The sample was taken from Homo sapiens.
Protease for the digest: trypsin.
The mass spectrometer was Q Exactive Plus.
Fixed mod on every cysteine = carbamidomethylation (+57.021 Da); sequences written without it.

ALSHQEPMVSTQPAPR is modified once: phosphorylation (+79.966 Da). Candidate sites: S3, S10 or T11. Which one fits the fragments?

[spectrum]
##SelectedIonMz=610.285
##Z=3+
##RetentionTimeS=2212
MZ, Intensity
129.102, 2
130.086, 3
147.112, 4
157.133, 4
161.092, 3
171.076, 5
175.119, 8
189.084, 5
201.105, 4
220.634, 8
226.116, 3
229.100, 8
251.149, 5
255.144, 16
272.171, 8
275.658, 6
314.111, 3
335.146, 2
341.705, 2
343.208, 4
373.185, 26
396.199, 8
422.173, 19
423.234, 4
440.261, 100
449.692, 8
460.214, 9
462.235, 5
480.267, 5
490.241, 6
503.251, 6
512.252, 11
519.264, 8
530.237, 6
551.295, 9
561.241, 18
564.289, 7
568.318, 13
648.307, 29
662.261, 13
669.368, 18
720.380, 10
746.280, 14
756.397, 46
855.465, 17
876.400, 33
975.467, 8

Checked against b7++ at 422.173, y7 at 756.397 and y8 at 855.465: S3 fits, no fit for S10. Evidence: b7++ at 422.173, y6 at 669.368 and y7 at 756.397. Fits S3. Does not fit T11. The site of modification is S3; the peptide is ALS(ph)HQEPMVSTQPAPR.

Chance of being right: 0.99
Peak labels: 157.133 -> a2, 175.119 -> y1, 201.105 -> int. PM-CO, 220.634 -> y4++, 226.116 -> int. QP, 229.100 -> int. PM, 255.144 -> y2-NH3, 272.171 -> y2, 343.208 -> y3, 373.185 -> b7-H3PO4++, 422.173 -> b7++, 423.234 -> y4-NH3, 440.261 -> y4, 519.264 -> b5-H3PO4, 551.295 -> y5-NH3, 568.318 -> y5, 648.307 -> b6-H3PO4, 669.368 -> y6, 746.280 -> b6, 756.397 -> y7, 855.465 -> y8, 876.400 -> b8-H3PO4, 975.467 -> b9-H3PO4